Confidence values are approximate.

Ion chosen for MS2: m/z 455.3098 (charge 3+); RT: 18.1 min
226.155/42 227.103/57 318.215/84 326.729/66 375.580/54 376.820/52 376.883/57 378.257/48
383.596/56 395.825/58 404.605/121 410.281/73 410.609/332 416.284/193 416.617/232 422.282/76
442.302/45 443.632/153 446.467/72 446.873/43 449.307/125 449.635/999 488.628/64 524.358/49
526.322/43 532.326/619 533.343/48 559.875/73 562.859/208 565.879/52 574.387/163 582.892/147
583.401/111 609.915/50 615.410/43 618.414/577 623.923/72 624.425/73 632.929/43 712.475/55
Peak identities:
y4 442.30
y7 712.48
y11(2+) 582.89
y12(2+) 618.41
b5 524.36
b6(2+) 326.73
b11(2+) 574.39
b12(2+) 623.92
b4-NH3 410.28
b6-NH3(2+) 318.22
b11-NH3(2+) 565.88
b12-NH3(2+) 615.41
p-H2O(3+) 449.31
p-NH3(3+) 449.64
internal KP 226.16
b12(2+) isotope 624.43
Sequences that fit:
1. KAVKPKAAKPKVV [high]
Modified residues: none
Chemical formula: C64H118N18O14
Theoretical neutral mass: 1362.9075 Da
Bond coverage: 7 of 12
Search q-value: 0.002
Organism: Homo sapiens

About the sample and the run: organism=Homo sapiens. Recorded for this sample: material: peripheral blood mononuclear cells; clinical group: acute myeloid leukemia; extract: HLA-bound peptides (immunoprecipitation). Digestion protocol: none (no protease). Fragmentation was done with CID.